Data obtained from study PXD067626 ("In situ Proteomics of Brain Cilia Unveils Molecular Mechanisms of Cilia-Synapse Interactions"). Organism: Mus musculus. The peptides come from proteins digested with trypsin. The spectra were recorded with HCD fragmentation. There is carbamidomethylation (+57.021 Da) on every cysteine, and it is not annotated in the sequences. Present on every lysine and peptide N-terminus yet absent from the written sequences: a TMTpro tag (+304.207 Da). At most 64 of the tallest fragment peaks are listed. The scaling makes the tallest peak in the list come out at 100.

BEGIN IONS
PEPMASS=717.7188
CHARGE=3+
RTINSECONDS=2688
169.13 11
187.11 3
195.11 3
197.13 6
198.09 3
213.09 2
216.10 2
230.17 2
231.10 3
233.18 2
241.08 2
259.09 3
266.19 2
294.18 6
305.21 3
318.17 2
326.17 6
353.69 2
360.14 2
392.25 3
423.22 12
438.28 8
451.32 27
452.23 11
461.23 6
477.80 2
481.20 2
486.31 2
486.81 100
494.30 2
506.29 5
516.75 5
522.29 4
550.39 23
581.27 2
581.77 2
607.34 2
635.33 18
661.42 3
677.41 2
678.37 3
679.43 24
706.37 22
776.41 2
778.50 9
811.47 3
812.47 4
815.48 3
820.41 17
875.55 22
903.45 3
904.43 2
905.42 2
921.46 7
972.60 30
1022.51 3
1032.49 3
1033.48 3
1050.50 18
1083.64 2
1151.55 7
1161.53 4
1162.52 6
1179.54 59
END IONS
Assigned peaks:
451.32	y1
550.39	y2
679.43	y3
778.50	y4
875.55	y5
438.28	y5^2
972.60	y6
486.81	y6^2
392.25	b1
506.29	b2
635.33	b3
706.37	b4
820.41	b5
921.46	b6
1050.50	b7
1179.54	b8
661.42	y3-H2O
477.80	y6-H2O^2
1083.64	y7-H2O
903.45	b6-H2O
904.43	b6-NH3
1032.49	b7-H2O
1033.48	b7-NH3
1161.53	b8-H2O
1162.52	b8-NH3
607.34	a3
678.37	a4
1022.51	a7
1151.55	a8
169.13	PV-CO internal
195.11	PP internal
197.13	PV internal
198.09	NT-H2O internal
213.09	TE-H2O internal
216.10	NT internal
231.10	TE internal
241.08	EE-H2O internal
259.09	EE internal
294.18	PPV internal
326.17	PVE internal
360.14	TEE internal
423.22	EPPV internal
522.29	PPVEV internal
305.21	cleaved tag
905.42	b6-NH3+i
Best hit: SNEANTEEPPVEVK, probability 0.99
Mods: only the fixed ones; Precursor error: -0.3 ppm; Intensity explained: 90%; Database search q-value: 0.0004; Protein match: Triacylglycerol hydrolase DDHD2 (Ddhd2, Q80Y98); Residues: 618-631; Observed mass: 2150.135 Da; Order not shown by the fragments: none